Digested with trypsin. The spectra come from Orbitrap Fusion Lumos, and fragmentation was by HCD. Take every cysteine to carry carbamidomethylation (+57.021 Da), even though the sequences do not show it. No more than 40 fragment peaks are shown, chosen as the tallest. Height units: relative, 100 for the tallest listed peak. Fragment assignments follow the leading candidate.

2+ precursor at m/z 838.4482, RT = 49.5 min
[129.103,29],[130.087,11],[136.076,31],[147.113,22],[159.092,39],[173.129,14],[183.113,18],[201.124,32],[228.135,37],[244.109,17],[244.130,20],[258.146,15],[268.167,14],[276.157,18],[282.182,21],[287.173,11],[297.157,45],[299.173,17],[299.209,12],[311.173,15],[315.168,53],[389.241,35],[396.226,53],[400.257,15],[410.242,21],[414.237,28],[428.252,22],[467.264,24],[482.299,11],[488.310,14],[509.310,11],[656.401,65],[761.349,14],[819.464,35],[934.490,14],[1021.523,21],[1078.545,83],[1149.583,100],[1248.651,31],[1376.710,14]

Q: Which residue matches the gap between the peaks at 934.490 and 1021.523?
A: The spacing comes out at 87.033. That corresponds to serine (S), residue mass 87.032.

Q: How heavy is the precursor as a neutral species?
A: The calculation (m/z − 1.00728) × 2 returns 1674.882 Da.

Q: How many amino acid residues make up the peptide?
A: 17 amino acid residues.

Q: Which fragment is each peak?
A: 147.113 -> y1 | 276.157 -> y2 | 389.241 -> y3 | 488.310 -> y4 | 656.401 -> y6 | 819.464 -> y7 | 934.490 -> y8 | 1021.523 -> y9 | 1078.545 -> y10 | 1149.583 -> y11 | 1248.651 -> y12 | 1376.710 -> y14 | 201.124 -> b2 | 428.252 -> b5 | 129.103 -> y1-H2O | 130.087 -> y1-NH3 | 258.146 -> y2-H2O | 183.113 -> b2-H2O | 282.182 -> b3-H2O | 410.242 -> b5-H2O | 509.310 -> b6-H2O | 173.129 -> a2 | 400.257 -> a5 | 228.135 -> int VGA | 244.130 -> int SVG | 268.167 -> int PAV | 299.173 -> int GAVA | 315.168 -> int SVGA | 136.076 -> imm. Y

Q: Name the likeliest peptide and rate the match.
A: ISVGAVAGSDYPAVIEK
Estimated confidence: 99%

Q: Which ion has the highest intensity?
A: mz=1149.583; ion=y11; description=the last 11 residues (AGSDYPAVIEK), charge 1+

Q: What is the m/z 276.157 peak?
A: The ion at m/z 276.157 is y2, corresponding to the last 2 residues (EK), charge 1+.

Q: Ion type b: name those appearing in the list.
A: b2 and b5.

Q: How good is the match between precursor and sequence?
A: The mass error is -0.6 ppm, as the calculated m/z is 838.4487.